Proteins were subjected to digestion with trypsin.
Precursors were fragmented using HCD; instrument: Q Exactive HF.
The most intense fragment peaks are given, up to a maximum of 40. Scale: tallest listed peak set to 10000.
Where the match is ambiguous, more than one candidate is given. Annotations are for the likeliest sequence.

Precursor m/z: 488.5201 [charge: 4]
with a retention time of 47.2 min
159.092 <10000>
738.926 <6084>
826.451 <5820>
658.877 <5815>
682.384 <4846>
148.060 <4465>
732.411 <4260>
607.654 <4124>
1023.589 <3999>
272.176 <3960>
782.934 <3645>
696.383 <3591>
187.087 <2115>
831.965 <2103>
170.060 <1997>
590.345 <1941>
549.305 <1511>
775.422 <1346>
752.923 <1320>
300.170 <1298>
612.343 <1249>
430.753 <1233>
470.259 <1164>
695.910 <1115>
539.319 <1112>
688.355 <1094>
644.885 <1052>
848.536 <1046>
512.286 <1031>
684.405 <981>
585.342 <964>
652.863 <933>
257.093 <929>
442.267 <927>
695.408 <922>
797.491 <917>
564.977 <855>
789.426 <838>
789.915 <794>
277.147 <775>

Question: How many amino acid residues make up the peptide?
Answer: It contains 16 residues.

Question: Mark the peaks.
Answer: 148.060 y1 | 159.092 W immonium | 272.176 a2 | 300.170 b2 | 585.342 y5 | 590.345 y10(2+) | 658.877 y11(2+) | 684.405 y6 | 732.411 y12(2+) | 752.923 b12-H2O(2+) | 782.934 y13(2+) | 797.491 y7 | 826.451 y14(2+) | 1023.589 y9

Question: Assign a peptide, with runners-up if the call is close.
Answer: LWSTFHRPELVRPALE
Match probability: 99%
Alternatives: n/a

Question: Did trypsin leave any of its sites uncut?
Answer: No.